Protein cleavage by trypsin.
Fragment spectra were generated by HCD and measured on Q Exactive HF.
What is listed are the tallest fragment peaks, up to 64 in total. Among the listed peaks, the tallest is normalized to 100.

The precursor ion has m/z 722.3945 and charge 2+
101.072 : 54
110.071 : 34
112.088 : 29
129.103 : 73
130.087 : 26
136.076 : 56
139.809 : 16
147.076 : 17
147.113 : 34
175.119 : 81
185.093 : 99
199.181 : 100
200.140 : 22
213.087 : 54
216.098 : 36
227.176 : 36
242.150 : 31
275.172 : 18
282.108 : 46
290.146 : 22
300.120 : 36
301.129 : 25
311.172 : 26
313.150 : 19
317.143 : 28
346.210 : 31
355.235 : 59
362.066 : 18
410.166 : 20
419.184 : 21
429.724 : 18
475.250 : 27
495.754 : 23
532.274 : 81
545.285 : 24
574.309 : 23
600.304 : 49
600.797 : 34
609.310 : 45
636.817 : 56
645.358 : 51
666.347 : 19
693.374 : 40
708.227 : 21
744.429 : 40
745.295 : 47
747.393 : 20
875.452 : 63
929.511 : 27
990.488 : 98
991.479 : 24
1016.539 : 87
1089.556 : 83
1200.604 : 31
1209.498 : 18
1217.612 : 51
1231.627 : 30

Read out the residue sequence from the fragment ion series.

The neutral mass is 1442.774 Da for the 2+ precursor at m/z 722.3945.

y series read C-terminus first; origin at water plus a proton (19.018):
y1 175.119: +156.101 = R
y2 290.146: +115.027 = D
y(n) 747.393: +457.247 = residues left unassigned
y(n) 875.452: +128.059 = Q
y(n) 990.488: +115.036 = D
y(n) 1089.556: +99.068 = V
y(n) 1217.612: +128.056 = Q
The gap from the last y ion to the whole peptide (MH+) is 226.17, which corresponds to possibly L/I + L/I

Stepping through the b ions from the N-terminus, beginning from a proton (1.007):
b2 227.176: +226.169 = possibly L/I + L/I
b3 355.235: +128.059 = Q

Putting the steps together: [226.169]QVDQ[457.247]DR. This is not a full sequence.

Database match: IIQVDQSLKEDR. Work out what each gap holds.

The gap of 226.169 is II, calculated 226.168.
The gap of 457.247 is SLKE, calculated 457.254.
The peptide's calculated mass is 1442.773 Da.

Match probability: 99%
Annotated peaks: Imm-Q 101.072, Imm-R-NH3 112.088, y1 175.119, a2 199.181, b2 227.176, y2 290.146, b3 355.235, y7-NH3++ 429.724, y9++ 545.285, y10-H2O++ 600.304, y10-NH3++ 600.797, y10++ 609.310, y6 747.393, y7 875.452, y8 990.488, y9 1089.556, y10 1217.612